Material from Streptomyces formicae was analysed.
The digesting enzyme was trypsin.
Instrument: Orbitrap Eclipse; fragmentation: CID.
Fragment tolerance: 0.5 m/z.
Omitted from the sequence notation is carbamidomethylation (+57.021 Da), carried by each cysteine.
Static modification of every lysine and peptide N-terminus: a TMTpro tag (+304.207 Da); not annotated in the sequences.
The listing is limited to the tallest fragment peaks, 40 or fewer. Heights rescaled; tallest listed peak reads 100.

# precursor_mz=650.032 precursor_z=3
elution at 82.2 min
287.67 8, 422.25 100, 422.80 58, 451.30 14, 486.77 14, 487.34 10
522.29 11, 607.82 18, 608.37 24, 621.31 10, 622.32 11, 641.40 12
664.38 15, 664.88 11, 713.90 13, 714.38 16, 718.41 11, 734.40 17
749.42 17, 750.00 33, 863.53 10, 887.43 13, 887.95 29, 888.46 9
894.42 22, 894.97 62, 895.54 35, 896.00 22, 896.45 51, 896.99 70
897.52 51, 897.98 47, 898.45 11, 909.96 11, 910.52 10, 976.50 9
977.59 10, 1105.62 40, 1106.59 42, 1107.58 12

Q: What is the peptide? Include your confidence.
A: LRGPDELEIVAFER
P(correct): 0.99

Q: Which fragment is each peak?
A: 287.67 -> b2++; 422.25 -> b5++; 451.30 -> y3; 486.77 -> b6++; 522.29 -> y4; 607.82 -> b8++; 621.31 -> y5; 664.38 -> b9++; 714.38 -> b10++; 734.40 -> y6; 749.42 -> b11++; 863.53 -> y7; 887.95 -> b13++; 976.50 -> y8; 1105.62 -> y9

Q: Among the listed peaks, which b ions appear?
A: b2, b5, b6, b8, b9, b10, b11 and b13.

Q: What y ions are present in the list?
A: y3, y4, y5, y6, y7, y8 and y9.